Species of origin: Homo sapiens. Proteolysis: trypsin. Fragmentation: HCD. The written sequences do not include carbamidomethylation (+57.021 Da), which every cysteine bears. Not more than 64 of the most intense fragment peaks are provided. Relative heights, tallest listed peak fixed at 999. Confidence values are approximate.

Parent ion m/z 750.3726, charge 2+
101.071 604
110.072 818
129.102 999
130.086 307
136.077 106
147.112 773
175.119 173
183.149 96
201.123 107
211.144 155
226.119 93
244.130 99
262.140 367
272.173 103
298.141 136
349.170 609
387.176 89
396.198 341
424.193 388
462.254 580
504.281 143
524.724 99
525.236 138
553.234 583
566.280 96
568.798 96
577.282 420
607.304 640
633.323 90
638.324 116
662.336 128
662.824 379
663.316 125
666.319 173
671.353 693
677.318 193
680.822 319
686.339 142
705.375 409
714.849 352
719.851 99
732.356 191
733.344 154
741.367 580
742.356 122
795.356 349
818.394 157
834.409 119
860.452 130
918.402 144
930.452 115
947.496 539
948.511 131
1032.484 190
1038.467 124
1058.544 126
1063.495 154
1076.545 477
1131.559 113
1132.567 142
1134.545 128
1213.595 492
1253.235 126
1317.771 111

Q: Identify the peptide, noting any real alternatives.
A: ASQHELEKDLSDK
How sure: high

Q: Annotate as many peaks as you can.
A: Imm-Q at 101.071 | Imm-H at 110.072 | y1-H2O at 129.102 | y1-NH3 at 130.086 | y1 at 147.112 | internal LS at 201.123 | y2-H2O at 244.130 | y2 at 262.140 | y3 at 349.170 | a4 at 396.198 | b4 at 424.193 | y4 at 462.254 | a5 at 525.236 | b5 at 553.234 | y5 at 577.282 | y10++ at 607.304 | a6 at 638.324 | y11-H2O++ at 662.336 | y11-NH3++ at 662.824 | b6 at 666.319 | b12++ at 677.318 | y6 at 705.375 | y12++ at 714.849 | p-H2O++ at 741.367 | b7 at 795.356 | y7 at 834.409 | y8 at 947.496 | b9 at 1038.467 | y9-H2O at 1058.544 | y9 at 1076.545 | b10-NH3 at 1134.545 | y10 at 1213.595

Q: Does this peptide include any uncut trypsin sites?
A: Missed sites: 1, after K8.